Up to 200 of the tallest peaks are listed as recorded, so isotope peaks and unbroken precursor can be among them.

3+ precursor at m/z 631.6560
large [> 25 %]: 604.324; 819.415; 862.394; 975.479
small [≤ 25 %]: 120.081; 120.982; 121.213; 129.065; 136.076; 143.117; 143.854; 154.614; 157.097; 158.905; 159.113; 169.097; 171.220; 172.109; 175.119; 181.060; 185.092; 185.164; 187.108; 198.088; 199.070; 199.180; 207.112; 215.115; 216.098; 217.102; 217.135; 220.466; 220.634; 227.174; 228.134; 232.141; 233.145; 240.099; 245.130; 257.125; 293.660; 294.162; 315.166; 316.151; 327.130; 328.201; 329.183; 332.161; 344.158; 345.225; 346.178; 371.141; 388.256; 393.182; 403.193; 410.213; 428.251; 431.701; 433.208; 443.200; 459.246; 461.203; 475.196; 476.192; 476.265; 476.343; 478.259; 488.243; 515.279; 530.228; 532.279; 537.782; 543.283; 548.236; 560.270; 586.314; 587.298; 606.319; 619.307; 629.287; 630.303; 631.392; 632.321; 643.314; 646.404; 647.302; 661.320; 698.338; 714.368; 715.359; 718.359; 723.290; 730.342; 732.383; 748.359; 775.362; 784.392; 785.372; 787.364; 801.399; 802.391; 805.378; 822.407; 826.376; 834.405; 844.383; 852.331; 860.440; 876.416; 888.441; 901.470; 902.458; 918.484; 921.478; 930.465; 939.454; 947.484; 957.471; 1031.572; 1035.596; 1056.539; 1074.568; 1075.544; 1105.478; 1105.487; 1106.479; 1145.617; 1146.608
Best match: SPFTDVTGGLVSQQMLGR (0.99)
Mods: none
Precursor mass error: -0.0 ppm
Matched intensity: 86%
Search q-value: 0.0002
Precursor neutral mass: 1891.946 Da
Marked peaks:
imm(F): 120.081
a2: 157.097
internal-VS-CO: 159.113
internal-VS-H2O: 169.097
y1: 175.119
b2: 185.092
internal-VS: 187.108
internal-SQ-H2O: 198.088
y2-NH3: 215.115
internal-SQ: 216.098
internal-SQ isotope: 217.102
internal-PF-CO: 217.135
internal-GGL: 228.134
y2: 232.141
y2 isotope: 233.145
internal-PF: 245.130
internal-QQ: 257.125
internal-VSQ: 315.166
internal-TDV: 316.151
y3-NH3: 328.201
internal-TGGL: 329.183
b3: 332.161
internal-SQQ: 344.158
y3: 345.225
internal-PFT: 346.178
y7²⁺: 410.213
internal-LVSQ: 428.251
b4: 433.208
internal-PFTD: 461.203
internal-SQQM: 475.196
y4: 476.265
b5-H2O: 530.228
b5: 548.236
internal-PFTDV: 560.270
y5-NH3: 587.298
y5: 604.324
a6: 619.307
b6-H2O: 629.287
b6: 647.302
internal-PFTDVT: 661.320
y6-NH3: 715.359
b7-H2O: 730.342
y6: 732.383
b7: 748.359
b8-H2O: 787.364
y7-H2O: 801.399
y7-NH3: 802.391
b8: 805.378
y7: 819.415
a9: 834.405
b9-H2O: 844.383
b9: 862.394
y8: 918.484
a10: 947.484
b10-H2O: 957.471
b10: 975.479
y9: 1031.572
b11-H2O: 1056.539
y11: 1145.617

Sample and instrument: Species listed for the study: Spodoptera frugiperda and Trichoplusia ni. The digesting enzyme was trypsin. Processing: isotope clusters collapsed and converted to charge 1; other peaks left as measured.